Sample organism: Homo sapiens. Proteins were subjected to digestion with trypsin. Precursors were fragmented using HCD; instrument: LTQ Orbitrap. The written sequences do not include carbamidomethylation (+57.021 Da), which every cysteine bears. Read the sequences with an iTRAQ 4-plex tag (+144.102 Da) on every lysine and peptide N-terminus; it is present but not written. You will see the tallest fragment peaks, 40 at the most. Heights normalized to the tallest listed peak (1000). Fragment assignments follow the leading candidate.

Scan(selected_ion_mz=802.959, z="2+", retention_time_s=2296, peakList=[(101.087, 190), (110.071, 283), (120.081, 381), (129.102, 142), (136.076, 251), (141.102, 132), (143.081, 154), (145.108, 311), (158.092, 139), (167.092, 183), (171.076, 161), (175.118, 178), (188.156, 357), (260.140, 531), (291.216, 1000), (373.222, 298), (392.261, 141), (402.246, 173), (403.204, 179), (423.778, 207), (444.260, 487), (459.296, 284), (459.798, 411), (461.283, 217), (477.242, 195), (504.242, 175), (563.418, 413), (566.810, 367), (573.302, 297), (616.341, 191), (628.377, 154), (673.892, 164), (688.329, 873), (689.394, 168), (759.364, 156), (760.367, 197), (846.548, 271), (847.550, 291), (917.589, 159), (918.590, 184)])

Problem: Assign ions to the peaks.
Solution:
291.216 y1 +K
563.418 y2 +K
846.548 y4 +PW
917.589 y5 +A
459.296 y5 2+
260.140 b1 +D
373.222 b2 +L
444.260 b3 +A
573.302 b4 +E
688.329 b5 +D
759.364 b6 +A
847.550 y4 M+1
918.590 y5 M+1

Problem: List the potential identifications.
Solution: DLAEDAPWKK
Estimated probability: 0.99
Alternative assignments: n/a

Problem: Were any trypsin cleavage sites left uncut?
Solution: The missed-cleavage count is 1, with no cut after K9.

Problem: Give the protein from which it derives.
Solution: Filamin-A (FLNA, P21333), residues 34 to 43; the same sequence is also encoded elsewhere (other genes: 2).

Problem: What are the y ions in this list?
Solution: y1, y2, y4 and y5.